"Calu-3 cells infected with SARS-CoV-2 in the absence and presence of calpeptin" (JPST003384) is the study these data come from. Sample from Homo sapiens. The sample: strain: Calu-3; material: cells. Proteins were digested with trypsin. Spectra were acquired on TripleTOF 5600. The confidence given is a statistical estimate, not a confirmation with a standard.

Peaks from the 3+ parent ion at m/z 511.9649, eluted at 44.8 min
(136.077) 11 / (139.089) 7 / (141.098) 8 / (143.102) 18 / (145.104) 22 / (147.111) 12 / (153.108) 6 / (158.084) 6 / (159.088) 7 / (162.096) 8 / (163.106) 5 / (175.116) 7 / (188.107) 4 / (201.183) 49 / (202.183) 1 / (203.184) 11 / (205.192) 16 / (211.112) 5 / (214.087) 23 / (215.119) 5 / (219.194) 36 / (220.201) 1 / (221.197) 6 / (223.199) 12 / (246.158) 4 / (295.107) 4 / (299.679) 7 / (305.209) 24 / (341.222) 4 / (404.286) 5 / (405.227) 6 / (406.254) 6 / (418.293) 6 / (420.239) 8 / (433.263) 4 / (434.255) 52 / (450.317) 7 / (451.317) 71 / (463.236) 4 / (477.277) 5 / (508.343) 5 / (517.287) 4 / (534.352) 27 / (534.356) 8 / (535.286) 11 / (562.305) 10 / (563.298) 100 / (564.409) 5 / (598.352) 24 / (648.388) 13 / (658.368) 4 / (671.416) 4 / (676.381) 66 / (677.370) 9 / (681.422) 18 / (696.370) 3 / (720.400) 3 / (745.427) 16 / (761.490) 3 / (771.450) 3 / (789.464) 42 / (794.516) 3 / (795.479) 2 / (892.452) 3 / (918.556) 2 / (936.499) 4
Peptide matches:
#1 (+304.21)-EELLFM(+15.99)K(+304.21)	99%
Modifications: an iTRAQ 8-plex tag on the N-terminus, oxidation on M6 and an iTRAQ 8-plex tag on K7 | Monoisotopic mass: 1532.8734 Da | Matched intensity: 50% | Bond coverage: 6 of 6 | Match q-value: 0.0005 | Residues whose order the peaks leave open: none
What each peak is:
mz,ion
299.679,y2^2
305.209,whole tag
434.255,b1
451.317,y1
534.356,y2-64
563.298,b2
598.352,y2
648.388,a3
658.368,b3-18
676.381,b3
681.422,y3-64
745.427,y3
771.450,b4-18
789.464,b4